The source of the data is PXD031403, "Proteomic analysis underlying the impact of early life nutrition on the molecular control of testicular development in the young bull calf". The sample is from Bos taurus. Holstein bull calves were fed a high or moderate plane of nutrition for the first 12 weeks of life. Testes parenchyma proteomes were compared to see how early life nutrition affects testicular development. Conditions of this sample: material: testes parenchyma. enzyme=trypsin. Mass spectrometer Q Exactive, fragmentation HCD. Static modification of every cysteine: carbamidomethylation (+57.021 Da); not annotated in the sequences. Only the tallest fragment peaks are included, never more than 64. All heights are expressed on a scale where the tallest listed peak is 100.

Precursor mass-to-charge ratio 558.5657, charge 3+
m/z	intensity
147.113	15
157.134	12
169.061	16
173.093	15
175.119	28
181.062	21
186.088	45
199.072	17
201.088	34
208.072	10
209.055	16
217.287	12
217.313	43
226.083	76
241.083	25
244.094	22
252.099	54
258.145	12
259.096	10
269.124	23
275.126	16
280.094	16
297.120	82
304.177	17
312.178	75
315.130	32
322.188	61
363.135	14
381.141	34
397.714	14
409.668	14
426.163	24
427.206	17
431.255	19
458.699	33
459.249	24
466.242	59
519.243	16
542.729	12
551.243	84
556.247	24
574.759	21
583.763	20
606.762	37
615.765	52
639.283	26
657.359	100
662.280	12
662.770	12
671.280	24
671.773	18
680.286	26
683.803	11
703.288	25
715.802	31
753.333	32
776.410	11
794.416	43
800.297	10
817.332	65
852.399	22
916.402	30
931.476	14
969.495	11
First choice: ENAEEGQVNM(ox)EN(deam)HR (very strong)
Chemical formula: C64H100N22O29S
Monoisotopic mass: 1672.6747 Da
Precursor error: +0.3 ppm
Explained intensity: 59%
From protein: CD99 molecule (CD99, A0A3Q1NN33)
Identified fragments:
551.243	y9 2+
297.120	b3-H2O
226.083	b2-H2O
312.178	y2
817.332	y6
615.765	y10 2+
186.088	NA internal
606.762	y10-H2O 2+
201.088	AE internal
458.699	y7 2+
315.130	b3
753.333	y6-CH4SO
715.802	y12 2+
916.402	y7
175.119	y1
680.286	y11 2+
639.283	y5-CH4SO
241.083	EE-H2O internal
703.288	y5
671.280	y11-H2O 2+
426.163	b4-H2O
556.247	y4
244.094	b2
852.399	y7-CH4SO
583.763	y10-CH4SO 2+
671.773	y11-NH3 2+
427.206	y3
519.243	y9-CH4SO 2+
173.093	AE-CO internal
542.729	y9-NH3 2+
683.803	y12-CH4SO 2+
259.096	EE internal
800.297	y6-NH3